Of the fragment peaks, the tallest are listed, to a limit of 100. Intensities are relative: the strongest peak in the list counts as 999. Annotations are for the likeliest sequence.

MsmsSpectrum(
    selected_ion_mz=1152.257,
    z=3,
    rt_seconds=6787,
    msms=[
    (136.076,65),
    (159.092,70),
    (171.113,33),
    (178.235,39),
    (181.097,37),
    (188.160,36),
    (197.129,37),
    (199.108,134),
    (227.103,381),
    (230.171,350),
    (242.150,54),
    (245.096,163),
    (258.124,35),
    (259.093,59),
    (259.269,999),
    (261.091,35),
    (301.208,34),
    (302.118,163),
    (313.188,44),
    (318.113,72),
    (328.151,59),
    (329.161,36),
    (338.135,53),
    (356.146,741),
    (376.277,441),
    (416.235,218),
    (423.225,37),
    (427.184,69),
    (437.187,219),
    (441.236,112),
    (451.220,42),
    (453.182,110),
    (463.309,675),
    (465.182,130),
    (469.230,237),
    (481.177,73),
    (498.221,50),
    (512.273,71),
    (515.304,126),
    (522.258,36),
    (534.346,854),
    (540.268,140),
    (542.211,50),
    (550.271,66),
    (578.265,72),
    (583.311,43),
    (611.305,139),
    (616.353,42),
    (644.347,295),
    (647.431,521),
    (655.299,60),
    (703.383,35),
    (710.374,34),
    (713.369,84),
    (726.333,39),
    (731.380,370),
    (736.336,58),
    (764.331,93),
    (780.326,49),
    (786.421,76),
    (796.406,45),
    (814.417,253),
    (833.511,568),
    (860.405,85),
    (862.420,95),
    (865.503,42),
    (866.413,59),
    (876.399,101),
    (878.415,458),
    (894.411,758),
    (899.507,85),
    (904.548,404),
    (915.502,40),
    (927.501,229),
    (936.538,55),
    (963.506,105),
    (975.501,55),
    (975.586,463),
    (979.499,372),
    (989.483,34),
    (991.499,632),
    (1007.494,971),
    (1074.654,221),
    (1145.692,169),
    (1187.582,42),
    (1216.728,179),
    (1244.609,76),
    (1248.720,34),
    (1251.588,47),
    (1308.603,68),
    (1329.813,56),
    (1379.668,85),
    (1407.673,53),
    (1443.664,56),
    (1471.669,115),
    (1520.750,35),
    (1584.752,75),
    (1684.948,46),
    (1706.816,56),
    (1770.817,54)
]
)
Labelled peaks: 376.277: y1 +K[TMT6plex], 463.309: y2 +S, 534.346: y3 +A, 647.431: y4 +L, 833.511: y5 +W, 904.548: y6 +A, 975.586: y7 +A, 1074.654: y8 +V, 1145.692: y9 +A, 1216.728: y10 +A, 1329.813: y11 +I, 1684.948: y14 +PEE, 301.208: b1 +[TMT6plex]-A, 416.235: b2 +D, 515.304: b3 +V, 644.347: b4 +E, 731.380: b5 +S, 894.411: b6 +M[Dioxidation], 1007.494: b7 +I, 1251.588: b9 +PM[Oxidation], 1308.603: b10 +G, 1471.669: b11 +Y, 1584.752: b12 +I, 1770.817: b14 +GE, 927.501: y16-NH3(2+), 713.369: b5-H2O, 876.399: b6-H2O, 989.483: b7-H2O, 1187.582: b9-CH4SO, 1244.609: b10-CH4SO, 1407.673: b11-CH4SO, 1520.750: b12-CH4SO, 1706.816: b14-CH4SO, 616.353: a4, 703.383: a5, 866.413: a6, 979.499: a7, 1443.664: a11, 171.113: int IG, 199.108: int EP-CO, 227.103: int EP, 242.150: int AAV, 245.096: int PM[Oxidation], 258.124: int AW, 259.093: int EE, 302.118: int PM[Oxidation]G, 313.188: int AAVA, 329.161: int AAW, 338.135: int EPE-H2O, 356.146: int EPE, 465.182: int PM[Oxidation]GY, 469.230: int PEEI, 540.268: int PEEIA, 578.265: int PM[Oxidation]GYI, 611.305: int PEEIAA, 136.076: immonium Y, 159.092: immonium W, 230.171: cleaved tag
Potential peptides:
1) [TMT6plex]-ADVESM[Dioxidation]IPM[Oxidation]GYIGEPEEIAAVAAWLASK[TMT6plex] (90%)
Elemental formula: C148[13C]8H246N32[15N]2O49S2
Bonds covered: 23 of 27
From protein: Glucose 1-dehydrogenase (gdh, P12310)
Location: 207-234
Neutral mass: 3453.749 Da
Order not shown by the fragments: P8-M9, G13-E14, P15-E17

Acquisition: Sample species: Bacillus subtilis PY79. Sample conditions: strain: PY79; material: mature spores; extract: high pH reversed-phase peptide fraction; fraction: 5. Proteins were cut into peptides with trypsin. Instrument = Orbitrap Fusion.